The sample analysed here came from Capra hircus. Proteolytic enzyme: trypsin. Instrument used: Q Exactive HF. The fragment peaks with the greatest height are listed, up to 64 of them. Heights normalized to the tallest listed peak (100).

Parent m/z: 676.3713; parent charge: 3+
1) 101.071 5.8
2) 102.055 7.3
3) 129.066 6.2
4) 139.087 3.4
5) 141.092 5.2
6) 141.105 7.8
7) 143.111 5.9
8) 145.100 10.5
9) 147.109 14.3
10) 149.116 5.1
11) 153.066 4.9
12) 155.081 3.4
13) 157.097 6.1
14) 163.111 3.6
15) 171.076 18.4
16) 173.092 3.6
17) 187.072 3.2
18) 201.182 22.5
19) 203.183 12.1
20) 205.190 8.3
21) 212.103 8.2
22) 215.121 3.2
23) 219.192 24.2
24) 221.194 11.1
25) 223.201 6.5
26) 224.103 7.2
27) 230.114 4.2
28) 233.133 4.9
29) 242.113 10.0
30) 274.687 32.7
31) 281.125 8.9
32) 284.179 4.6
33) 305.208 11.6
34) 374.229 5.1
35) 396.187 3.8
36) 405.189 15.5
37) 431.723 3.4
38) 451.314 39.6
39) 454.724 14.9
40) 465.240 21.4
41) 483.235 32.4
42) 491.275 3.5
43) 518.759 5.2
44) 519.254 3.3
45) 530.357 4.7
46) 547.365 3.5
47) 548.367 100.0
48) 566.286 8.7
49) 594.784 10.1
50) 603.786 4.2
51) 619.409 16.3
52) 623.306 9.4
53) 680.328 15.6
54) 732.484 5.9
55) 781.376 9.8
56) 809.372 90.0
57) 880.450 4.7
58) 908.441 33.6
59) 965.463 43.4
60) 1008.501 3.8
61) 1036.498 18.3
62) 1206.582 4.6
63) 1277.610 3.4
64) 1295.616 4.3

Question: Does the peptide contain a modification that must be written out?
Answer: Yes, the following: an iTRAQ 8-plex tag on the N-terminus, carbamidomethylation on C1 and an iTRAQ 8-plex tag on K15.

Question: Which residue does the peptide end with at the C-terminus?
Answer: Lysine (K)

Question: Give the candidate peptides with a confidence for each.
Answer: (+304.21)-C(+57.02)TGGEVGATSALAPK(+304.21) (high)

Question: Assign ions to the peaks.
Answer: internal-GA-CO = 101.071, Imm-E = 102.055, internal-GA = 129.066, internal-AT-H2O = 155.081, internal-VG = 157.097, internal-AT = 173.092, internal-GE = 187.072, internal-GAT-H2O = 212.103, internal-GAT = 230.114, y2++ = 274.687, tag ion = 305.208, y1 = 451.314, b1 = 465.240, y2-H2O = 530.357, y2 = 548.367, b2 = 566.286, y3 = 619.409, b3 = 623.306, b4 = 680.328, y4 = 732.484, a5 = 781.376, b5 = 809.372, b6 = 908.441, b7 = 965.463, a8 = 1008.501, b8 = 1036.498, b11-H2O = 1277.610, b11 = 1295.616

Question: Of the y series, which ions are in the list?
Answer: y1, y2, y3 and y4.